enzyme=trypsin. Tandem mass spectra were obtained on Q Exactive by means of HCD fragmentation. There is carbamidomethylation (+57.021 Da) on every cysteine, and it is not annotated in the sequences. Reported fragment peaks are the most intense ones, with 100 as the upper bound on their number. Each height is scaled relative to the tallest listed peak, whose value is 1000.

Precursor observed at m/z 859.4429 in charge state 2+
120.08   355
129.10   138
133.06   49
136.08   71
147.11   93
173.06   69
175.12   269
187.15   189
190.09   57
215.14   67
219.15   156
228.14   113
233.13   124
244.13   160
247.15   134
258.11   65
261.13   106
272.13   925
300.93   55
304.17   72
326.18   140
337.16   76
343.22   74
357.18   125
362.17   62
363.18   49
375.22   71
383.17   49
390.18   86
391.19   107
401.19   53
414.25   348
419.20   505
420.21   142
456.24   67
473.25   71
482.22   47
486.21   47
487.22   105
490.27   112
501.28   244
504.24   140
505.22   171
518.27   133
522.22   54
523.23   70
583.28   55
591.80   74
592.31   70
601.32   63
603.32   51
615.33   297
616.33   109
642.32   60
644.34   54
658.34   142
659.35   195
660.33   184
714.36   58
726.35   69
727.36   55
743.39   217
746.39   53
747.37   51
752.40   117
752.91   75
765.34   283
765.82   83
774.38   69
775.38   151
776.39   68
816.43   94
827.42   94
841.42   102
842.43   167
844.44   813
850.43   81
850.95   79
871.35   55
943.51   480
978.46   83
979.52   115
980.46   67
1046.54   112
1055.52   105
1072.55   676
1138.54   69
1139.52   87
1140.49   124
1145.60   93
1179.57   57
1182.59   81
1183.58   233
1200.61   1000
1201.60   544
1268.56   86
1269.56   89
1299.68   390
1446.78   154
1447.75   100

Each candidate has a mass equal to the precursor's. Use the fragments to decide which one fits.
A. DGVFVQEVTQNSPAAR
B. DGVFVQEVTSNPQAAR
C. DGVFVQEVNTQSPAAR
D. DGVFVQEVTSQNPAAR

Answer: A

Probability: 99%
Explained peaks: y1 (175.12), y4 (414.25), y5 (501.28), y6 (615.33), y7 (743.39), y8 (844.44), y9 (943.51), y10 (1072.55), y11 (1200.61), y12 (1299.68), b2 (173.06), b3 (272.13), b4 (419.20), b5 (518.27), b7 (775.38), y8-NH3 (827.42), y10-NH3 (1055.52), y11-H2O (1182.59), y11-NH3 (1183.58), y11-H2O(2+) (591.80), b4-H2O (401.19), a3 (244.13), a5 (490.27), precursor-H2O(2+) (850.43), int(VF-CO) (219.15), int(VQ) (228.14), int(VF) (247.15), int(GVF) (304.17), int(VQE) (357.18), F immonium (120.08)